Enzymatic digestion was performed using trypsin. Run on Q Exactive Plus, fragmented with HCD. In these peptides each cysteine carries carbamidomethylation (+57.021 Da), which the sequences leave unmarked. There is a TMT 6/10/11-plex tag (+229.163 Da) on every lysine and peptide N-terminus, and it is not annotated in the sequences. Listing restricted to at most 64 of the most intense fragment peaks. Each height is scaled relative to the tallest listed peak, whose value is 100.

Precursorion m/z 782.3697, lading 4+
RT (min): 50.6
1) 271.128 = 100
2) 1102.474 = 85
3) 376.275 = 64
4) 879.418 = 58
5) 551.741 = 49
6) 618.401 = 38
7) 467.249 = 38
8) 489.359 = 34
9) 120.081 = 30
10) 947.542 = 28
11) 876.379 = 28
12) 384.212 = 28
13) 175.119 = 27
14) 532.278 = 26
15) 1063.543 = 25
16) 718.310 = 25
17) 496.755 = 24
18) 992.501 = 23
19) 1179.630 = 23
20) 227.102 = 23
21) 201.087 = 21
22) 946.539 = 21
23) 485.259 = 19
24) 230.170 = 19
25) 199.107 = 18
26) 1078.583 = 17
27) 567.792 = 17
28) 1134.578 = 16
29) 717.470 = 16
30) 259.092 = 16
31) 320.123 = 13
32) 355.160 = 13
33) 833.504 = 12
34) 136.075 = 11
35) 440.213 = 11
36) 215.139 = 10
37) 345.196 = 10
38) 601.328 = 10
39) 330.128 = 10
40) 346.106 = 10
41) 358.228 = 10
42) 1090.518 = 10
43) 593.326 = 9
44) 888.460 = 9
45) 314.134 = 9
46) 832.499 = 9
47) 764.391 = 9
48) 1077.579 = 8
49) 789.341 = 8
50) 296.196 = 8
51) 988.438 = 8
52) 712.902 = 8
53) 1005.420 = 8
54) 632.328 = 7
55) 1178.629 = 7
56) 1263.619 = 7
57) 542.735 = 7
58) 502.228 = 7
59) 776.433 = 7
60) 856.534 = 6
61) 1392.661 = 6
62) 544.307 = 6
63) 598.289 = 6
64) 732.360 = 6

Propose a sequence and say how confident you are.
{"QWGYDLAAEEFGDVTIPESAGENAGDR": "confident"}

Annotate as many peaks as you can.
[(175.119, "y1"), (718.310, "y7"), (789.341, "y8"), (876.379, "y9"), (1005.420, "y10"), (1102.474, "y11"), (551.741, "y11++"), (358.228, "b1"), (544.307, "b2"), (601.328, "b3"), (764.391, "b4"), (879.418, "b5"), (992.501, "b6"), (1063.543, "b7"), (1134.578, "b8"), (1263.619, "b9"), (1392.661, "b10"), (542.735, "y11-H2O++"), (314.134, "internal PES"), (320.123, "internal FGD"), (330.128, "internal AEE"), (120.081, "F immonium"), (136.075, "Y immonium"), (230.170, "intact tag")]

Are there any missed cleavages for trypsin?
There are none.